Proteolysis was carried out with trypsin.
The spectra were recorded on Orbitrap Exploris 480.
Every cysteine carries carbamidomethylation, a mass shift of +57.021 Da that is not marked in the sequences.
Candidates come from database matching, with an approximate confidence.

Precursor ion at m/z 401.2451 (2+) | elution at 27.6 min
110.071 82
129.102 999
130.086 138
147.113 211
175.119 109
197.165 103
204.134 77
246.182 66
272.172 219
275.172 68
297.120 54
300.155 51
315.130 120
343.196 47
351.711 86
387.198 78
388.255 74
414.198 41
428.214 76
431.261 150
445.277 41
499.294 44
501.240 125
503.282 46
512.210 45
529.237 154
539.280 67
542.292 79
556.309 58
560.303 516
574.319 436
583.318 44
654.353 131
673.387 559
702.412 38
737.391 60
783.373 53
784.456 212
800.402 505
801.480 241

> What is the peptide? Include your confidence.
KIEGQVK [very strong]

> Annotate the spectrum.
147.113 y1 +K; 246.182 y2 +V; 431.261 y4 +GQ; 560.303 y5 +E; 673.387 y6 +I; 556.309 b5; 129.102 y1-H2O; 130.086 y1-NH3; 542.292 y5-H2O; 539.280 b5-NH3; 801.480 p; 297.120 internal-EGQ-H2O; 300.155 internal-IEG; 315.130 internal-EGQ; 414.198 internal-EGQV; 428.214 internal-IEGQ

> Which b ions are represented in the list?
b5.